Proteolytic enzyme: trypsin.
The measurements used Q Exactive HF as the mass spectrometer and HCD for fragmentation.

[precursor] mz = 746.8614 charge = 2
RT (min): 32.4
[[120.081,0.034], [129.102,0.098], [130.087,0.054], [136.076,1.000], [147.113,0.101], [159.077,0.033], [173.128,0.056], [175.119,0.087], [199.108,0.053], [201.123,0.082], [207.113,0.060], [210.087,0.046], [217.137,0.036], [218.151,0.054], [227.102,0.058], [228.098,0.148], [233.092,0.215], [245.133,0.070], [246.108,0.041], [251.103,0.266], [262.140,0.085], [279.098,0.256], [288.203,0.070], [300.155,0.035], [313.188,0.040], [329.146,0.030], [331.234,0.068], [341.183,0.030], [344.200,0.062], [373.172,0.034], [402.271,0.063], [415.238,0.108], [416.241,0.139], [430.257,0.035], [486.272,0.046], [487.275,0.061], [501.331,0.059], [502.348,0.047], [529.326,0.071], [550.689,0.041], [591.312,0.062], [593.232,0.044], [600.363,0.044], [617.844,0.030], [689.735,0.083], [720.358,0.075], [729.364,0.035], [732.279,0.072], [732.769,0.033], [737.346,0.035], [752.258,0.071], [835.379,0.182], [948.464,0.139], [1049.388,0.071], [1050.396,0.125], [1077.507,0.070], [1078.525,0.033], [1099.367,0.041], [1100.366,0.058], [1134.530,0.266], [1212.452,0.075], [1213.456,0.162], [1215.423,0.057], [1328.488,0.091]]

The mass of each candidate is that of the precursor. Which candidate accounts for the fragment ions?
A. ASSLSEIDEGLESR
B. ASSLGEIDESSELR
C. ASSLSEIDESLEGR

Answer: B
Matched b and y fragment ions: 4 for A, 10 for B and 4 for C.

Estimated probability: 99%
Annotation: [(175.119, "y1"), (288.203, "y2"), (591.312, "y5"), (720.358, "y6"), (835.379, "y7"), (948.464, "y8"), (1077.507, "y9"), (1134.530, "y10"), (159.077, "b2"), (246.108, "b3"), (486.272, "y4-H2O"), (228.098, "b3-H2O"), (341.183, "b4-H2O"), (300.155, "int(LGE)")]